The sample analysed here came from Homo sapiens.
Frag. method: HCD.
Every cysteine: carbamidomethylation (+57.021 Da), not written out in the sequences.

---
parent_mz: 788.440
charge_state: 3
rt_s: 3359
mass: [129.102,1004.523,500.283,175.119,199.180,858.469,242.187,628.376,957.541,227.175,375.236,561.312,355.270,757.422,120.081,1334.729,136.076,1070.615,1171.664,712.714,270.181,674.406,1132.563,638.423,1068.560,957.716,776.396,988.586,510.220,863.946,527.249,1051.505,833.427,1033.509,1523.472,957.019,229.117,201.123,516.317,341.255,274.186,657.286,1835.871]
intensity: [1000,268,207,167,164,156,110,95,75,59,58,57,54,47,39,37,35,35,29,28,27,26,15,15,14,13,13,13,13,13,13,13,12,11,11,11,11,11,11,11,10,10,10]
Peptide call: ILKPSVENFYTLVTEKPLDR selected as M+1
Conf.: 90%
Close rivals: none
PTMs: none
Chemical formula: C109H176N26O32
Calculated mass: 2361.2944 Da
Matched intensity: 58%
Cleavages seen: 13 of 19
Species: Homo sapiens
Measured neutral mass: 2362.298 Da (M+1 peak)
Interpreted peaks: immonium F 120.081; immonium Y 136.076; y1 175.119; a2 199.180; internal-VT 201.123; b2 227.175; internal-VE 229.117; internal-LK 242.187; b5 2+ 270.181; b3 355.270; b7-H2O 2+ 375.236; y4 500.283; internal-PSVEN 527.249; y5 628.376; b6 638.423; y18 3+ 712.714; y6 757.422; y7 858.469; y8 957.541; y17 2+ 1004.523; y18 2+ 1068.560; y9 1070.615; y10 1171.664; y11 1334.729